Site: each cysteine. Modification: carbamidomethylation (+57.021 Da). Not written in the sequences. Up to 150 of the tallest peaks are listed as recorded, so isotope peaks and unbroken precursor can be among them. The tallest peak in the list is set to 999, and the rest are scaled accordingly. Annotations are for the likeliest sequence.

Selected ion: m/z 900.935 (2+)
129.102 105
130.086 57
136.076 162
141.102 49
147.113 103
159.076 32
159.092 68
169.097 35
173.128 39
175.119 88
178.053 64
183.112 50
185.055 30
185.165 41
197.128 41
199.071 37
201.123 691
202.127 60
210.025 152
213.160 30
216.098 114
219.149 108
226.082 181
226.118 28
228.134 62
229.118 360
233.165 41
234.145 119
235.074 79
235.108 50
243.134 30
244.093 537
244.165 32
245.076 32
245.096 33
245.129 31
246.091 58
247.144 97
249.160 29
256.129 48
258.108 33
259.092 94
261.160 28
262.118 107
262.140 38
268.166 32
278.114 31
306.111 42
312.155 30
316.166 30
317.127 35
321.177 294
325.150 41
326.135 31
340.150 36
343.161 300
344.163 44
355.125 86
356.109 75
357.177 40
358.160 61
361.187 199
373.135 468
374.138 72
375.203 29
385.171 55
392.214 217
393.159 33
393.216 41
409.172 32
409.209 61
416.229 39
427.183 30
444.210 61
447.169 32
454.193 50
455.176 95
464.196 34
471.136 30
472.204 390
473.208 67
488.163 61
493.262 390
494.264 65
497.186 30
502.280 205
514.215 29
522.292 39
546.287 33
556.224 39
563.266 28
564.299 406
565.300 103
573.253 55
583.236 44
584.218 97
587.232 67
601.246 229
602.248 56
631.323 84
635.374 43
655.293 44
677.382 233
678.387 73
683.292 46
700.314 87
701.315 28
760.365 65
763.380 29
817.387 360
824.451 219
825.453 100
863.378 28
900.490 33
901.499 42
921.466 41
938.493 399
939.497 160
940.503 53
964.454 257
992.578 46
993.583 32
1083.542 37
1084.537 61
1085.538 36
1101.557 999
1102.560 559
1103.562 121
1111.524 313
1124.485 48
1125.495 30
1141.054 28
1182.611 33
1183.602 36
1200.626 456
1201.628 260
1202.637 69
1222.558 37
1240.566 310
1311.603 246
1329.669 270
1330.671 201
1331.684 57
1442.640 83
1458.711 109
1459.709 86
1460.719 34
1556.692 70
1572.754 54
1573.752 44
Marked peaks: 147.113 (y1 +K), 234.145 (y2 +S), 321.177 (y3 +S), 392.214 (y4 +A), 493.262 (y5 +T), 564.299 (y6 +A), 677.382 (y7 +L), 824.451 (y8 +F), 938.493 (y9 +N), 1101.557 (y10 +Y), 1200.626 (y11 +V), 1329.669 (y12 +E), 1458.711 (y13 +E), 1572.754 (y14 +N), 229.118 (b2 +DI), 343.161 (b3 +N), 472.204 (b4 +E), 601.246 (b5 +E), 700.314 (b6 +V), 863.378 (b7 +Y), 1124.485 (b9 +NF), 129.102 (y1-H2O), 130.086 (y1-NH3), 546.287 (y6-H2O), 921.466 (y9-NH3), 1083.542 (y10-H2O), 1084.537 (y10-NH3), 1182.611 (y11-H2O), 1183.602 (y11-NH3), 325.150 (b3-H2O), 326.135 (b3-NH3), 454.193 (b4-H2O), 455.176 (b4-NH3), 583.236 (b5-H2O), 584.218 (b5-NH3), 683.292 (b6-NH3), 201.123 (a2), 444.210 (a4), 573.253 (a5), 159.076 (int AS), 216.098 (int NE-CO), 226.082 (int NE-H2O), 228.134 (int IN), 233.165 (int FL-CO), 244.093 (int NE), 259.092 (int EE), 261.160 (int FL), 262.118 (int NF), 278.114 (int YN), 340.150 (int EEV-H2O), 355.125 (int NEE-H2O), 357.177 (int INE), 358.160 (int EEV), 373.135 (int NEE), 375.203 (int NFL), 136.076 (Imm-Y), 202.127 (a2 iso1), 245.096 (int NE iso1), 344.163 (b3 iso1), 374.138 (int NEE iso1), 393.216 (y4 iso1), 473.208 (b4 iso1), 494.264 (y5 iso1), 565.300 (y6 iso1), 602.248 (b5 iso1), 678.387 (y7 iso1), 701.315 (b6 iso1), 825.453 (y8 iso1), 939.497 (y9 iso1), 940.503 (y9 iso2), 1085.538 (y10-NH3 iso1), 1102.560 (y10 iso1), 1103.562 (y10 iso2), 1125.495 (b9 iso1), 1201.628 (y11 iso1), 1202.637 (y11 iso2), 1330.671 (y12 iso1), 1331.684 (y12 iso2), 1459.709 (y13 iso1), 1460.719 (y13 iso2), 1573.752 (y14 iso1)
Proposed peptides:
- DINEEVYNFLATASSK - high
Calculated monoisotopic mass: 1799.8578 Da
Bond coverage: 14 of 15
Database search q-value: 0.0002
Species: Porites lobata
Precursor neutral mass: 1799.855 Da
Order not shown by the fragments: D1-I2

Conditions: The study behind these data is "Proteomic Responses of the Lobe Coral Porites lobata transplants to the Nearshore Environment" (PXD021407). Sample origin: Porites lobata. Sample conditions: material: coral fragment; extract: host S9 post-mitochondrial protein fraction, tryptic digest. The protease used was trypsin. Fragmentation: HCD; instrument: Q Exactive.